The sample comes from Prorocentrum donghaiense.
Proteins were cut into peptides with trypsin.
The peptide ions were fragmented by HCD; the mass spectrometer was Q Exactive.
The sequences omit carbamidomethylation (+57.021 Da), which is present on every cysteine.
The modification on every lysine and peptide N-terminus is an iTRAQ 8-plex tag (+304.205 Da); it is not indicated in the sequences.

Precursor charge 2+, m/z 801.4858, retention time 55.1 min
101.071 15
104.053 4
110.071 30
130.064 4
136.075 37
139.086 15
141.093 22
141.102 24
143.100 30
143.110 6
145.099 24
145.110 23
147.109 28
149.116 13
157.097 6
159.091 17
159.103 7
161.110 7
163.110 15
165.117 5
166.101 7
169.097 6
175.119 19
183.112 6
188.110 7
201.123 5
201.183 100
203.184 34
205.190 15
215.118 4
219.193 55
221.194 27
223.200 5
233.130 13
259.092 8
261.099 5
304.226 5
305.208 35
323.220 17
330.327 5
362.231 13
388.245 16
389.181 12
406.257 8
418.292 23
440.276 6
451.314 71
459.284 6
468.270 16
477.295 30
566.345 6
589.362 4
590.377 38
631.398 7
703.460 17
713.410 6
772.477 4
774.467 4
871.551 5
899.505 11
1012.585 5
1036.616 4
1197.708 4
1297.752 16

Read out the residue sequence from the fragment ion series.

With m/z 801.4858 and charge 2+, the precursor has a neutral mass of 1600.957 Da.

y ladder, read from the C-terminal end, beginning with water plus a proton (19.018):
y1 451.314: +432.296 = K(+304.21)
y2 566.345: +115.031 = D
y3 713.410: +147.065 = F
y ion 899.505: +186.095 = a gap that may be W, or S + V (this step gives no order)
y ion 1012.585: +113.080 = L/I
Between the last y ion and the whole peptide (MH+): 589.38 = a gap that this step does not resolve

Stepping through the b ions from the N-terminus, beginning from a proton (1.007):
b1 406.257: +405.250 = T with the terminal +304.21
b2 477.295: +71.038 = A
b3 590.377: +113.082 = L/I
b4 703.460: +113.083 = L/I
b ion 1036.616: +333.156 = a gap that may be F + W (this step gives no order)
From: last b ion; to: whole peptide (MH+ - H2O); difference: 547.34 = a gap that may be D + K(+304.21) (this step gives no order)

Partial sequence: TALL<gap 186.095>FDK. Leu and Ile weigh the same, so both are written L.

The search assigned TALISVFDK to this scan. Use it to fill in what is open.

186.095 Da is SV, whose residues add up to 186.100.
Whole peptide: calculated 1600.965 Da, measured 1600.957.

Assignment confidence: very high
Ions assigned:
- 305.208: whole tag
- 406.257: b1
- 451.314: y1
- 459.284: b2-H2O
- 477.295: b2
- 566.345: y2
- 590.377: b3
- 703.460: b4
- 713.410: y3
- 772.477: b5-H2O
- 871.551: b6-H2O
- 899.505: y5
- 1012.585: y6
- 1036.616: b7